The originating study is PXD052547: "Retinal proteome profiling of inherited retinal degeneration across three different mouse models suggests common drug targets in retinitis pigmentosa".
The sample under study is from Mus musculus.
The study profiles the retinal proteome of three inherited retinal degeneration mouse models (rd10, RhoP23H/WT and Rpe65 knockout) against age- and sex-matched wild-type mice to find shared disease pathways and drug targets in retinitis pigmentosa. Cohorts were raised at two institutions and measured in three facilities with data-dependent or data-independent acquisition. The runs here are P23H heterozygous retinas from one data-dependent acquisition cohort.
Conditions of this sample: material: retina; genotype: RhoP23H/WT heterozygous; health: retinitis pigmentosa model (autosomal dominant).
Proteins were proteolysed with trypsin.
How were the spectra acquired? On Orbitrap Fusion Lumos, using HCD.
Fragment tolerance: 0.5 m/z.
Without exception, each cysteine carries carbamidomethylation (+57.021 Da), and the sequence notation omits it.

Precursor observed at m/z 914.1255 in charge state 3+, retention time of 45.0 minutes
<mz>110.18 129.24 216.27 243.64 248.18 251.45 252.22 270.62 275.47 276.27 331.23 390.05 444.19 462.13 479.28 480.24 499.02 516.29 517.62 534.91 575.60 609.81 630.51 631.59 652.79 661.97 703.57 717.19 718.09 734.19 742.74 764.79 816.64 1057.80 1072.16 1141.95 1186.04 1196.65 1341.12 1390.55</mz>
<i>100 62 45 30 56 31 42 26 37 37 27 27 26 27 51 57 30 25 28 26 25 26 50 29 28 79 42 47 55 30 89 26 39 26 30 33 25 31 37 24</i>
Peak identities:
110.18	imm(H)
129.24	y1-H2O
216.27	b2
248.18	y2
331.23	b3
462.13	y4
516.29	y5-NH3
630.51	y6
652.79	b12 2+
661.97	y12 2+
703.57	b6
816.64	b7
1057.80	b9-H2O
Top hit: SKDKEDLVCSAALHNPQESPATLTK at M+1
Certainty: good, 85%
Not ruled out: something unlisted [speculative, 15%]
Mods: only the fixed ones
Intensity explained: 39%
Bond coverage: 9 of 24
Taxon: Mus musculus
Measured neutral mass: 2739.355 Da (M+1 peak)
Residues whose order the peaks leave open: S1-K2, K4-D6, V8-A12, H14-S19, P20-A21, T22-L23, T24-K25